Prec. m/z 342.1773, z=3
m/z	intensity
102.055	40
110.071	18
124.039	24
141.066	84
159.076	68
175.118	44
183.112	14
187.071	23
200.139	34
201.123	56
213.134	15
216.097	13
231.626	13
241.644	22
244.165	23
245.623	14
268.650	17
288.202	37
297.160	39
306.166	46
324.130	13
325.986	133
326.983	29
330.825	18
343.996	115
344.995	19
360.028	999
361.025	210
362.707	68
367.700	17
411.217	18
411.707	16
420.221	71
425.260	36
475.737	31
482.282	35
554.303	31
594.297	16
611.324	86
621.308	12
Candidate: GENLE[+57.0215]HLR (low, 40%); or GENLEH[+57.0215]LR (very low, 35%)
Fragment matches for the first candidate: 175.12 = y(1)+ +R, 288.20 = y(2)+ +L, 425.26 = y(3)+ +H, 213.13 = y(3)++, 611.32 = y(4)+ +E[+57.0215], 306.17 = y(4)++, 362.71 = y(5)++ +L, 187.07 = b(2)+ +GE, 594.30 = y(4)-NH3+, 297.16 = y(4)-H2O++, 411.22 = y(6)-NH3++, 475.74 = y(7)-NH3++, 159.08 = a(2)+, 102.06 = imm(E), 110.07 = imm(H)

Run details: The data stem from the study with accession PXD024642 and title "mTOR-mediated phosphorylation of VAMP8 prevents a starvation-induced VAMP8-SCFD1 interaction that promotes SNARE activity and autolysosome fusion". The sample was taken from Homo sapiens. ZZ-VAMP8-Flag tandem affinity purification (IgG beads, TEV cleavage, Flag beads) from HEK293T; in-gel or filter-aided trypsin digestion, C18 desalting; Easy-nLC 1000 C18 nanoLC, LTQ Orbitrap ETD, HCD MS/MS. Enzyme used for proteolysis: trypsin. Fragmentation by HCD; spectra measured on LTQ Orbitrap.